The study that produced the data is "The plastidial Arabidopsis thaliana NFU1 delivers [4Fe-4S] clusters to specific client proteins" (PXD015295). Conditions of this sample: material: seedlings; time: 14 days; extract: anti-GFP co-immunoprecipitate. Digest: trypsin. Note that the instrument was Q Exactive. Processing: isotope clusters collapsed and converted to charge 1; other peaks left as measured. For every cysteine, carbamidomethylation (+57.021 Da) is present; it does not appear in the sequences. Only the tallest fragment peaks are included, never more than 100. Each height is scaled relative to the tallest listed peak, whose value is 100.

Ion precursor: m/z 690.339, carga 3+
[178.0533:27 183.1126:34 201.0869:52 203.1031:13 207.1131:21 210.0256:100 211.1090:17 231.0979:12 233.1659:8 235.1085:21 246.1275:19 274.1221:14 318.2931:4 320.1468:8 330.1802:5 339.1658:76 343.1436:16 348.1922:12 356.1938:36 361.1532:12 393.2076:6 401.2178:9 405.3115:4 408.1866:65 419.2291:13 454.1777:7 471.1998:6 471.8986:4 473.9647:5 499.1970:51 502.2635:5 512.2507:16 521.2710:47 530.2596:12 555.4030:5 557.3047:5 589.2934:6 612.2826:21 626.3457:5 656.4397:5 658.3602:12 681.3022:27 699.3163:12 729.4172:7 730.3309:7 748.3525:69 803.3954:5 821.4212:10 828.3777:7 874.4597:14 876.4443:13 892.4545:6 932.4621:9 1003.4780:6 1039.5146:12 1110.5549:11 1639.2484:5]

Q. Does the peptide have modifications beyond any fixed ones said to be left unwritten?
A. Yes, record cyclisation to pyroglutamate on the N-terminus.

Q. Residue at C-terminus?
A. A (alanine).

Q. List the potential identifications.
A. [Gln->pyro-Glu]-QVQCISFIAYKPPSFTEA
Probability correct: 99%

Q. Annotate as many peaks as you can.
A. b3 = 339.17 | y7 = 748.35 | y2-H2O = 201.09 | b4 = 499.20 | a2 = 183.11 | b6-H2O = 681.30 | internal SF = 235.11 | b5 = 612.28 | internal SF-CO = 207.11 | internal CI-CO = 246.13 | b2 = 211.11 | internal CIS-H2O = 343.14 | internal CI = 274.12 | y8 = 876.44 | internal SFIA = 419.23 | internal TE-CO = 203.10 | y9 = 1039.51 | internal CIS = 361.15 | b6 = 699.32 | internal TE = 231.10 | internal ISF = 348.19 | internal PPSFT = 530.26 | y10 = 1110.55 | y3 = 320.15 | b7-H2O = 828.38 | internal ISF-H2O = 330.18

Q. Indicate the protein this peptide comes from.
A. Ribulose bisphosphate carboxylase small subunit 2B, chloroplastic (RBCS-2B, P10797), residues 164 to 181 (shared; other genes: 3).

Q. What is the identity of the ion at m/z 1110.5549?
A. The ion y10 gives the peak at m/z 1110.5549; it corresponds to the last 10 residues (AYKPPSFTEA), charge 1+.

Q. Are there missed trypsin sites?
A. No.